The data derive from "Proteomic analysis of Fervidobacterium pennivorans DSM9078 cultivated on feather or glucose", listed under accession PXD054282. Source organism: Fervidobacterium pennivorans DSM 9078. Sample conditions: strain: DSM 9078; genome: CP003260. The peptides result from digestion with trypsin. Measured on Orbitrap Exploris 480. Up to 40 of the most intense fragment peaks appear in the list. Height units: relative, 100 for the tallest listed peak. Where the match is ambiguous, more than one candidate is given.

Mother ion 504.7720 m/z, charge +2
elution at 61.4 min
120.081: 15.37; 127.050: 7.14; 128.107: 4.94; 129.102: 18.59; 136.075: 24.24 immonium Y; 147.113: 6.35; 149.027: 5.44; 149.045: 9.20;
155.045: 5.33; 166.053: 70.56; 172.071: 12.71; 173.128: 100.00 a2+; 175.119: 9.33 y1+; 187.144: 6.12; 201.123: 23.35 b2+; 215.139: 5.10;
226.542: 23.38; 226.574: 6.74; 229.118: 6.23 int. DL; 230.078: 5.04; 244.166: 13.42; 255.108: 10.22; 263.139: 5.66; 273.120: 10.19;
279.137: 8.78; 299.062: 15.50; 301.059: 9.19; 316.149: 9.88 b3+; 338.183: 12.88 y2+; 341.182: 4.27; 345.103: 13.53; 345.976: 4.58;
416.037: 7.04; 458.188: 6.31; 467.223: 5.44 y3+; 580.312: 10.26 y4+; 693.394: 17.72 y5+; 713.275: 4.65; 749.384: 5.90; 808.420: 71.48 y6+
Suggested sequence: TVDLLEYR
Assignment confidence: 0.99
Elemental formula: C45H73N11O15 | Bonds covered: 6 of 7 | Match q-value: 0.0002 | Source protein: ABC-type cobalamin/Fe3+-siderophore transport system, ATPase component (Ferpe_1369, H9UD52) | Residues: 132-139 | Taxon: Fervidobacterium pennivorans